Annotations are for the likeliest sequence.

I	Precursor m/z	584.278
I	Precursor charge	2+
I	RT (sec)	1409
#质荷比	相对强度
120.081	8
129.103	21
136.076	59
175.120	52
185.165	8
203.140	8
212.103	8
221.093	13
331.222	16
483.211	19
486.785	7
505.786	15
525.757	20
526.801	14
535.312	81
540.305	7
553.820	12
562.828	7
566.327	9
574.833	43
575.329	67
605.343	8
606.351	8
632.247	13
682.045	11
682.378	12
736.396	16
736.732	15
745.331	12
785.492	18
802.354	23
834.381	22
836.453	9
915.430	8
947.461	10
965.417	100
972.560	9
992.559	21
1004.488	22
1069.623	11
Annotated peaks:
203.140	y2
834.381	y7
947.461	y8
1004.488	y9
221.093	b2
965.417	b8
483.211	b8^2+
136.076	imm Y
Proposed peptide: YGIMRNDDLA
P(correct): 90%
Alternatives: none in contention
Modifications: none; Share of listed intensity explained: 30%; Bond coverage: 4 of 9; Source protein: Transcription attenuation protein MtrB (SAMN02745219_02803, A0A1M6K702); Precursor neutral mass: 1166.541 Da; Order taken from the database: M4-D8, L9-A10

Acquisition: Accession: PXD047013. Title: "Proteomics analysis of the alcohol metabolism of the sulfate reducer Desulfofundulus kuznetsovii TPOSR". The biological material was derived from Desulfofundulus sp. TPOSR. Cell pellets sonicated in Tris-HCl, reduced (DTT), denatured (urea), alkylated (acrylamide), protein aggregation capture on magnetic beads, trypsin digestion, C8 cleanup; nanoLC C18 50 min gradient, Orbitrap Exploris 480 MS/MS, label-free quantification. The sample: strain: TPOSR (DSM 110707); genome: GCF_011393055.1; material: cells; treatment: lactate (20 mM) as electron donor; time: mid-exponential phase. The proteins were cleaved with trypsin. Instrument: Orbitrap Exploris 480, HCD.